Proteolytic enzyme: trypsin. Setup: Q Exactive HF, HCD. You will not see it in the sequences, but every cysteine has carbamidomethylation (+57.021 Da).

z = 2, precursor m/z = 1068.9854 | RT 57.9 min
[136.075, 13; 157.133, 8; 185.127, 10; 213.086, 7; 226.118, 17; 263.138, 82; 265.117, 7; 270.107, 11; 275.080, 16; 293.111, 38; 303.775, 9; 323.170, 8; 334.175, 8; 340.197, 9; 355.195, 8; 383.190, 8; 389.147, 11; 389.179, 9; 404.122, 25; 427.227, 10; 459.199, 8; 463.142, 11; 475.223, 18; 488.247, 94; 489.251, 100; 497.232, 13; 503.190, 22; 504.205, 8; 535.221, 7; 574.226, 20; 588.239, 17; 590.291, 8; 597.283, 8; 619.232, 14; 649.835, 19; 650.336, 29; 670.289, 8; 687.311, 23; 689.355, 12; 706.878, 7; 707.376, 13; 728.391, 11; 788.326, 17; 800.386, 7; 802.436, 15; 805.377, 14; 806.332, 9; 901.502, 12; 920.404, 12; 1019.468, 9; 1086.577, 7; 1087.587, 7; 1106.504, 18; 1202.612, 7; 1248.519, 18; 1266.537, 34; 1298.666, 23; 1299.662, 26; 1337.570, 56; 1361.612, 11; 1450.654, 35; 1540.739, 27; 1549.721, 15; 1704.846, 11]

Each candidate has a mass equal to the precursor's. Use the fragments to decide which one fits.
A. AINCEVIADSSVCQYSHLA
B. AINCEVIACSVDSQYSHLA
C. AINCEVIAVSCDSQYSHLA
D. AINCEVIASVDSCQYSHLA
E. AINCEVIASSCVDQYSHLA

B = AINCEVIACSVDSQYSHLA. Matches among the b and y ions: 12 for A, 16 for B, 14 for C, 12 for D and 12 for E.

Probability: 0.99
Fragment annotation:
- 136.075: imm(Y)
- 157.133: a2
- 185.127: b2
- 340.197: y3
- 389.147: int(CEV)
- 404.122: int(NCE)
- 427.227: y4
- 459.199: b4
- 503.190: int(NCEV)
- 588.239: b5
- 590.291: y5
- 670.289: b6-NH3
- 687.311: b6
- 800.386: b7
- 805.377: y7
- 920.404: y8
- 1019.468: y9
- 1106.504: y10
- 1248.519: y11-H2O
- 1266.537: y11
- 1337.570: y12
- 1450.654: y13
- 1549.721: y14